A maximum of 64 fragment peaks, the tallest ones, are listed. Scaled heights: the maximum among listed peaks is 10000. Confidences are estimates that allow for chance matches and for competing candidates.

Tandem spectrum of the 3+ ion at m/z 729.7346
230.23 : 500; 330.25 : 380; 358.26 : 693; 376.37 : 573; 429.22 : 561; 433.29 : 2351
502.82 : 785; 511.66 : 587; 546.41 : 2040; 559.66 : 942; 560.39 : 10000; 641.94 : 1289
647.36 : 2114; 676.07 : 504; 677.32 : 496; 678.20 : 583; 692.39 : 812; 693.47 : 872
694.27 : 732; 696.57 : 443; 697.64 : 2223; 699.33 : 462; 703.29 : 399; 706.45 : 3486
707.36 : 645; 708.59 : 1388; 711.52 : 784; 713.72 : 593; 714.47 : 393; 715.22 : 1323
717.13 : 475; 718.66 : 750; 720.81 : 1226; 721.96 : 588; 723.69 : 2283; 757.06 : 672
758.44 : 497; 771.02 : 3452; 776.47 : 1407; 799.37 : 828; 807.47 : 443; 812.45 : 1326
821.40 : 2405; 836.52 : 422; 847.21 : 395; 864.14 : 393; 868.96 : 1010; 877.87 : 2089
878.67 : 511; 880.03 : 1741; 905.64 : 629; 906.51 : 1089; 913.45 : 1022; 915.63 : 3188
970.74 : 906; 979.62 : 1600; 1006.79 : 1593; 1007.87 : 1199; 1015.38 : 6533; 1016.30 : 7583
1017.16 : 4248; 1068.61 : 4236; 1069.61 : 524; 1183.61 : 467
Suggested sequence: [+229.1629]-QASMK[+229.1629]DYEETIGK[+229.1629] (prob. 99%)
Modified residues: a TMT 6/10/11-plex tag on the N-terminus, a TMT 6/10/11-plex tag on K5 and a TMT 6/10/11-plex tag on K13; Molecular formula: C87[13C]12H162N19[15N]3O30S; Theoretical neutral mass: 2186.1862 Da; Intensity explained: 50%; Bond coverage: 10 of 12; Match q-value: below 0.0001; From protein: Alpha-aminoadipic semialdehyde dehydrogenase (Aldh7a1, Q64057); Location: 82-94; Observed mass: 2186.182 Da
Assignments: 330.25 a1+, 376.37 y1+, 429.22 b2+, 433.29 y2+, 502.82 b5++, 546.41 y3+, 560.39 b6++, 641.94 b7++, 647.36 b4+ or y4+, 706.45 b8++, 758.44 y5-H2O+, 771.02 b9++ or y9++, 776.47 y5+, 812.45 b10-H2O++, 821.40 b10++, 836.52 y10++, 868.96 b11-H2O++, 877.87 b11++, 880.03 y11++, 905.64 y6+, 906.51 b12++ or y12-H2O++, 915.63 y12++, 1068.61 y7+, 1069.61 y7+ M+1, 1183.61 y8+

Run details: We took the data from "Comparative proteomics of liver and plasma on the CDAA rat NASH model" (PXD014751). Taxon: Rattus norvegicus. Rats were fed a choline-deficient L-amino acid-defined (CDAA) diet with cholesterol to induce NASH or a choline-supplemented (CSAA) control diet, and liver and plasma were profiled by TMT proteomics at 12 weeks to find fibrosis-predictive plasma biomarkers. Healthy and diseased animals were distributed equally across TMT plexes, and the results were integrated with liver RNA-Seq and histology. Recorded for this sample: strain: Han Wistar (RjHan:WI); time: 12 weeks on diet; diet: CDAA and CSAA animals mixed in one TMT plex. enzyme=trypsin. MS/MS on Orbitrap Fusion Lumos, fragmentation by CID. MS2 resolution: low (0.5 m/z tolerance).